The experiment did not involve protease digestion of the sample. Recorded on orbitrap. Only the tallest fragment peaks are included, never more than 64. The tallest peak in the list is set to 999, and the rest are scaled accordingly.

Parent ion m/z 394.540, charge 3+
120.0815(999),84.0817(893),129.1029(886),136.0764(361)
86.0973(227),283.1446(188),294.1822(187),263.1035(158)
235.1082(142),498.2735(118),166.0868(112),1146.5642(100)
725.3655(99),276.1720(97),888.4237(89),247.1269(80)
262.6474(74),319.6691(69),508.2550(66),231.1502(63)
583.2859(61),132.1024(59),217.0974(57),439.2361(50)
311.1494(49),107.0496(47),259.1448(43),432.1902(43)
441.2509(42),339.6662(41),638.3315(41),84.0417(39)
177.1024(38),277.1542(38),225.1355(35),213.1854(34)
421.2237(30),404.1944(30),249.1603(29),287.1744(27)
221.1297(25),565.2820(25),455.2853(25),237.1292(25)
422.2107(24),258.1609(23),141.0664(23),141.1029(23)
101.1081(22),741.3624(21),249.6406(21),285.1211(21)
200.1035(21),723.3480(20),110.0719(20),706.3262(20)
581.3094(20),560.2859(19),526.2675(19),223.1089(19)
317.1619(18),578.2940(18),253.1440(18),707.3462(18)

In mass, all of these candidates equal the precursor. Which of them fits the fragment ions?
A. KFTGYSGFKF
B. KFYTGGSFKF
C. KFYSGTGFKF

KFYSGTGFKF (C).

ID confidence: 99%
Matched peaks:
y1+	166.09
y2+	294.18
y3+	441.25
y3++	221.13
y4+	498.27
y4++	249.64
b2+	276.17
b3+	439.24
b4+	526.27
b5+	583.29
b7+	741.36
b8+	888.42
y2-NH3+	277.15
y5-H2O+	581.31
y6-H2O+	638.33
y6-H2O++	319.67
y7-H2O+	725.37
b2-H2O+	258.16
b2-NH3+	259.14
b3-H2O+	421.22
b3-NH3+	422.21
b4-H2O+	508.26
b5-H2O+	565.28
b5-H2O++	283.14
b7-H2O+	723.35
a1+	101.11
immonium K-NH3	84.08
immonium F	120.08
immonium Y	136.08